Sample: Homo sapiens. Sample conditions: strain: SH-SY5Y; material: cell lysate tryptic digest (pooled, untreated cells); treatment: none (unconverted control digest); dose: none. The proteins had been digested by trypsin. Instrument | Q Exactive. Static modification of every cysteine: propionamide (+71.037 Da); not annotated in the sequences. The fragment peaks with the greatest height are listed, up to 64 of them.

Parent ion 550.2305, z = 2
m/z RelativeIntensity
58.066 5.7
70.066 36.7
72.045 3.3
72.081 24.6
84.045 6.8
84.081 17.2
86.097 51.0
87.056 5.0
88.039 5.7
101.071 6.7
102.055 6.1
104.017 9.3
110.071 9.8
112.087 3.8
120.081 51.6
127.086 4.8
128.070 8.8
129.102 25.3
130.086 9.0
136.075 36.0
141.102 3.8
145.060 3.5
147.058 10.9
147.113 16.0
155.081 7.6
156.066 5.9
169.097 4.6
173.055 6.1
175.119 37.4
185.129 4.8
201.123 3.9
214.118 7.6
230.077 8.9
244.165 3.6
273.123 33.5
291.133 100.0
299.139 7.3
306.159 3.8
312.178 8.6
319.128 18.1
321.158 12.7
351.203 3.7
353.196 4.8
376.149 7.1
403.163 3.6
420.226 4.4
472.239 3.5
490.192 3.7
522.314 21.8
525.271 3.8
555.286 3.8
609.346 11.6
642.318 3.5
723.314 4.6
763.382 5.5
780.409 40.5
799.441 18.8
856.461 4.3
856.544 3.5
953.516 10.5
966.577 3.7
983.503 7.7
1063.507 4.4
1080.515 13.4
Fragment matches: 72.081 V immonium, 84.045 E-H2O immonium, 84.081 K-NH3 immonium, 88.039 a1, 102.055 E immonium, 120.081 F immonium, 129.102 y1-H2O, 130.086 y1-NH3, 145.060 a2, 147.113 y1, 173.055 b2, 230.077 b3, 321.158 y2, 420.226 y3, 723.314 y5
Best match: DGGFCEVCK
Confidence: 0.99
Could also be: none
Modifications: only the fixed ones | Precursor error: -0.9 ppm | Explained intensity: 24% | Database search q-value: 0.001 | From protein: Prosaposin (PSAP, P07602) | Protein positions: 405-413 | Species: Homo sapiens